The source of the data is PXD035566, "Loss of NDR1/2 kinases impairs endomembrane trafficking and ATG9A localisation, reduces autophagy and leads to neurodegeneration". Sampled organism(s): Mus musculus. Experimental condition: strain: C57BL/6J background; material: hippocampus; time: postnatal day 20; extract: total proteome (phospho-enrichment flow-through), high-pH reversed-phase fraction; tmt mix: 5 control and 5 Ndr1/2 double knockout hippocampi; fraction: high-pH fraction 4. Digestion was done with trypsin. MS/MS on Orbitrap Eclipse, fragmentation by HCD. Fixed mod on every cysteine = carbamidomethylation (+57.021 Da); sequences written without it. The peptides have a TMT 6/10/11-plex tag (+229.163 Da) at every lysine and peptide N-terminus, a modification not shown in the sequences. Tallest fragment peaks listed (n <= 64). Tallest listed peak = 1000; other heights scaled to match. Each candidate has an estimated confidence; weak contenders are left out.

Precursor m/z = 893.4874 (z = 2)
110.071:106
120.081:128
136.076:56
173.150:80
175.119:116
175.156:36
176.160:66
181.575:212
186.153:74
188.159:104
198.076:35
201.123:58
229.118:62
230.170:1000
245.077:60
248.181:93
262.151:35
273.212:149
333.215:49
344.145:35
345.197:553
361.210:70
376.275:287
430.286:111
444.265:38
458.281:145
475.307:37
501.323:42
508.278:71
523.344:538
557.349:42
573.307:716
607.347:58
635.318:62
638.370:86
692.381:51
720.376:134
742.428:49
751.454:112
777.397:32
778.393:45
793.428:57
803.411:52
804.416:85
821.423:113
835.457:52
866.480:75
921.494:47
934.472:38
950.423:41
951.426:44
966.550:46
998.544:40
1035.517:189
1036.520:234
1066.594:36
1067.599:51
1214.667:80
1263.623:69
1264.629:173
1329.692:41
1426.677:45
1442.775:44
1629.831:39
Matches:
#1 DLDFTVDLDFK (99%)
PTMs: only the fixed ones | Elemental formula: C77[13C]8H130N14[15N]2O25 | Calculated monoisotopic mass: 1784.9602 Da | Precursor mass error: +0.0 ppm | Explained intensity: 64% | Cleavages seen: 10 of 10 | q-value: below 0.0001 | Order not fixed by the main ion series: none
Assigned peaks:
230.170	whole tag
573.307	b3
345.197	b1
523.344	y2
376.275	y1
1036.520	b7 isotope
1035.517	b7
458.281	b2
720.376	b4
120.081	imm(F)
821.423	b5
751.454	y4
430.286	a2
638.370	y3
866.480	y5
1263.623	b9
229.118	internal LD
201.123	internal TV
793.428	a5
803.411	b5-18
692.381	a4
1066.594	y7
344.145	internal DLD